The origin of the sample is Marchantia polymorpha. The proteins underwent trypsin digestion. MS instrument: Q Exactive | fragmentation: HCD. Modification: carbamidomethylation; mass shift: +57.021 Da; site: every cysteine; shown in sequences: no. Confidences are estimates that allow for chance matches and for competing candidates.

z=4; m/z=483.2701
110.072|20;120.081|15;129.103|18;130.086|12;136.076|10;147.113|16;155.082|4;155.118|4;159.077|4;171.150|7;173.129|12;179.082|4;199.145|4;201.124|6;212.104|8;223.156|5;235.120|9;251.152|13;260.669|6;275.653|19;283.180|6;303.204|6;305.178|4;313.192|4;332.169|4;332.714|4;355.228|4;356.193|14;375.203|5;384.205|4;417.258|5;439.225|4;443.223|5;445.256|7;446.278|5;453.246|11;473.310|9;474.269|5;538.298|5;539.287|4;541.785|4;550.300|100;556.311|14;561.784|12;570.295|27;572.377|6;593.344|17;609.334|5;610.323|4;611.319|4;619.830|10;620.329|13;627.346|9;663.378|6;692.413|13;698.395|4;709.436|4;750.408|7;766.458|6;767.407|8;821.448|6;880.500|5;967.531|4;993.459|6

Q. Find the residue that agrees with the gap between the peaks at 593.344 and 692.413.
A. Gap 99.069: valine (V), residue mass 99.068.

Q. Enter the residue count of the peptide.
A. 19 residues.

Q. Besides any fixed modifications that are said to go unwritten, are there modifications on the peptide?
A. None to report.

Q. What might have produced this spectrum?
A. FKAFVVVGDSNGHVGLGVK
ID confidence: 0.99

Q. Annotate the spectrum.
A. 147.113 is y1, 303.204 is y3, 473.310 is y5, 572.377 is y6, 709.436 is y7, 766.458 is y8, 880.500 is y9, 967.531 is y10, 541.785 is y11(2+), 570.295 is y12(2+), 619.830 is y13(2+), 593.344 is b5, 692.413 is b6, 611.319 is b12(2+), 129.103 is y1-H2O, 130.086 is y1-NH3, 561.784 is y12-NH3(2+), 446.278 is internal-KAFV, 110.072 is immonium H, 120.081 is immonium F, 620.329 is y13(2+) M+1

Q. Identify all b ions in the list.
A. b5, b6 and b12.